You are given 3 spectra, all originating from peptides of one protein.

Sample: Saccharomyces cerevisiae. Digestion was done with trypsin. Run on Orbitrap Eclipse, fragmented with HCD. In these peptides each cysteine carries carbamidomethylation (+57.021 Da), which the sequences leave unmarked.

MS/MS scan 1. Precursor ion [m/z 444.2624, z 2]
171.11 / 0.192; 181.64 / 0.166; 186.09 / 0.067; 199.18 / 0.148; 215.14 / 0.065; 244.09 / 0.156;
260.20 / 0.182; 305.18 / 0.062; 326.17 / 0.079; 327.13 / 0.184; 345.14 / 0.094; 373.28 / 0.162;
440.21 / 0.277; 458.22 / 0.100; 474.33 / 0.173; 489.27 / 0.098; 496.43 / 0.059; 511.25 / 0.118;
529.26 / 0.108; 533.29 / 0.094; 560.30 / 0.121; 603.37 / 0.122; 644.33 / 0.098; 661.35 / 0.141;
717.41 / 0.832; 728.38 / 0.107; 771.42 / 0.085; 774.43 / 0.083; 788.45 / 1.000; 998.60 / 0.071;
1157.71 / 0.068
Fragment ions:
* 260.20 = y2 +IK
* 373.28 = y3 +L
* 474.33 = y4 +T
* 603.37 = y5 +E
* 717.41 = y6 +N
* 788.45 = y7 +A
* 171.11 = b2 +VA
* 771.42 = y7-NH3
* 186.09 = internal AN
* 215.14 = internal TL
* 244.09 = internal NE
* 327.13 = internal NET-H2O
* 345.14 = internal NET
* 458.22 = internal NETL
Interpretation: VANETLIK - 99%

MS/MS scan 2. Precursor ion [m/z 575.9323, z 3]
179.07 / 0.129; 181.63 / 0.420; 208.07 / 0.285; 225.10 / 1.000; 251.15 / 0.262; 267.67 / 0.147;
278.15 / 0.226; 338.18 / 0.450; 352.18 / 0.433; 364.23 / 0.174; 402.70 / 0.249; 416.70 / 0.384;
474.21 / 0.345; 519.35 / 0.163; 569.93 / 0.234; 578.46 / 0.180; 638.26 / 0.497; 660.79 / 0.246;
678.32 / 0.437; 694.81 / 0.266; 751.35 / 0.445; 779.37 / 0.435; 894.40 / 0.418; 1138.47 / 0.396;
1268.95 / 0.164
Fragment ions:
* 278.15 = y2 +MK
* 678.32 = y6
* 779.37 = y7 +T
* 894.40 = y8 +D
* 1138.47 = y10 +DE
* 638.26 = y11++ +H
* 694.81 = y12++ +L
* 751.35 = y13++ +I
* 225.10 = b2 +SH
* 338.18 = b3 +I
* 352.18 = b6++ +LHD
* 416.70 = b7++ +E
* 474.21 = b8++ +D
* 660.79 = b12++
* 569.93 = parent-H2O+++
* 251.15 = internal HI
Interpretation: SHILHDEDTGNTQMK - 99%

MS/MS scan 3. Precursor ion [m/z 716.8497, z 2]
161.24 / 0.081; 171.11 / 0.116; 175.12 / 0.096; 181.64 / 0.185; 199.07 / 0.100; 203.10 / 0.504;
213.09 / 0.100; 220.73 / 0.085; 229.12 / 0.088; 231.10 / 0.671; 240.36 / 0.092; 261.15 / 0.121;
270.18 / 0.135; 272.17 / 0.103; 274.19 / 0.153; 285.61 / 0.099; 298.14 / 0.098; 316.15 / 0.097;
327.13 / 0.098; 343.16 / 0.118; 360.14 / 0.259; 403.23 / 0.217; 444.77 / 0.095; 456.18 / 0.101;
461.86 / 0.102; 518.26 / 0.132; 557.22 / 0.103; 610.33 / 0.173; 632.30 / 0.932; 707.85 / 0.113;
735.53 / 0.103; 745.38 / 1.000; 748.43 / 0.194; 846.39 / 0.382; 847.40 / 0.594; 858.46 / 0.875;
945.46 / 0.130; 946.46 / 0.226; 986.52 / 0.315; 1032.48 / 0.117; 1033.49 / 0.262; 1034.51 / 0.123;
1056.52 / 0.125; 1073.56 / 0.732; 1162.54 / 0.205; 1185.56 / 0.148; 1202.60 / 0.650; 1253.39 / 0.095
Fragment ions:
* 175.12 = y1 +R
* 274.19 = y2 +V
* 403.23 = y3 +E
* 518.26 = y4 +D
* 632.30 = y5 +N
* 745.38 = y6 +L
* 858.46 = y7 +L
* 986.52 = y8 +Q
* 1073.56 = y9 +S
* 1202.60 = y10 +E
* 231.10 = b2 +TE
* 360.14 = b3 +E
* 1056.52 = y9-NH3
* 1185.56 = y10-NH3
* 213.09 = b2-H2O
* 557.22 = b5-H2O
* 203.10 = a2
* 707.85 = parent-H2O++
* 229.12 = internal EV
* 343.16 = internal LND
Interpretation: TEESQLLNDEVR - 99%

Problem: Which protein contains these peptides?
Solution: Putative uncharacterized protein YLR173W (YLR173W, Q06247).

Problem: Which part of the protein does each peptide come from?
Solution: TEESQLLNDEVR (24-35), VANETLIK (38-45), SHILHDEDTGNTQMK (530-544).

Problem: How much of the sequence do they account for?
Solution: The peptides cover 35 of the 608 residues, i.e. 6%.